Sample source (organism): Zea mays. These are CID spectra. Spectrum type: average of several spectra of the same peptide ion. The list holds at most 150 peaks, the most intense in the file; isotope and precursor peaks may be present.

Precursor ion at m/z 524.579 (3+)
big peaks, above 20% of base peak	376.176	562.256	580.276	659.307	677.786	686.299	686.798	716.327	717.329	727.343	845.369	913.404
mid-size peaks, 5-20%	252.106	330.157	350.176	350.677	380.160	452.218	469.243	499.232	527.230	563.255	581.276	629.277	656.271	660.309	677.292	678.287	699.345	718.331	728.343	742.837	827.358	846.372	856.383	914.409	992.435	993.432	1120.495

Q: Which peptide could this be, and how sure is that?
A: SINHQFEGPWNDK
ID confidence: almost certain, 99%
Next best: nothing close

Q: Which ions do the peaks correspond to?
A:
716.33	y6
659.31	y5
686.30	y11++
580.28	b5
717.33	y6 13C
562.26	y4
727.34	b6
686.80	y11++ 13C
677.79	y11-NH3++
845.37	y7
376.18	y3
913.40	b8
660.31	y5 13C
330.16	y5++
563.26	y4 13C
678.29	y11-NH3++ 13C
677.29	y11-H2O++
728.34	b6 13C
856.38	b7
827.36	y7-H2O
846.37	y7 13C
252.11	int NH
380.16	int NHQ
992.44	y8
581.28	b5 13C
1120.50	y9
629.28	y10++
718.33	y6 13C2
527.23	int NHQF
914.41	b8 13C
742.84	y12++
452.22	b4
699.35	a6
993.43	y8 13C

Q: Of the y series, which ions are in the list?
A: y3, y4, y5, y6, y7, y8, y9, y10, y11 and y12.